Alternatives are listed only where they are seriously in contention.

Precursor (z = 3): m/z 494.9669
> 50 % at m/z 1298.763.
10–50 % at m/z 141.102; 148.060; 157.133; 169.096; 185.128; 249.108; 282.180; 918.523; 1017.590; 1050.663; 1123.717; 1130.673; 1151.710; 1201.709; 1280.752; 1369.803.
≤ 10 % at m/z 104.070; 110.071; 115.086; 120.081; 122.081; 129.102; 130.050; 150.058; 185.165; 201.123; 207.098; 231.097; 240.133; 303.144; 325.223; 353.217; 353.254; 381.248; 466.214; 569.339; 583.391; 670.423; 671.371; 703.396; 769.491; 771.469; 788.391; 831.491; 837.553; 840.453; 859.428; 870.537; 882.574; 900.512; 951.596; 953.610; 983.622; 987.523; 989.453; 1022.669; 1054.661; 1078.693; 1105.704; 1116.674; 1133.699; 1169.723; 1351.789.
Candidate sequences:
- IAPALVSKKLNVTE 99%
Molecular formula: C67H119N17O20 | Theoretical neutral mass: 1481.8817 Da | Mass error: -1.9 ppm | Share of listed intensity explained: 67% | Backbone bonds with an ion: 10 of 13 | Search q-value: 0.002 | Species: Homo sapiens | Precursor neutral mass: 1481.879 Da | Stretches of unproven order: K9-V12
Fragment annotation: y_1+ +E 148.060, y_2+ +T 249.108, y_6+ 703.396, y_7+ +K 831.491, y_8+ +S 918.523, y_9+ +V 1017.590, y_10+ +L 1130.673, y_11+ +A 1201.709, y_12+ +P 1298.763, y_13+ +A 1369.803, b_2+ +IA 185.128, b_3+ +P 282.180, b_4+ +A 353.217, y_1-H2O+ 130.050, y_2-H2O+ 231.097, y_8-H2O+ 900.512, y_12-H2O+ 1280.752, y_13-H2O+ 1351.789, a_2+ 157.133, a_4+ 325.223, int. AP-CO 141.102, int. AP 169.096, int. VT 201.123, int. APA 240.133, int. PALV 381.248

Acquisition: The study's record names Homo sapiens and Human immunodeficiency virus 1. Conditions of this sample: strain: CD4.221-C*12:02; material: B lymphoblastoid cells; treatment: HIV-1 NL4-3 infection; genotype: virus wild type; time: 3 days post infection; extract: HLA class I peptides (W6/32 immunoprecipitation); fraction: even fraction pool. The peptides were measured without protease digestion. Recorded on Q Exactive HF.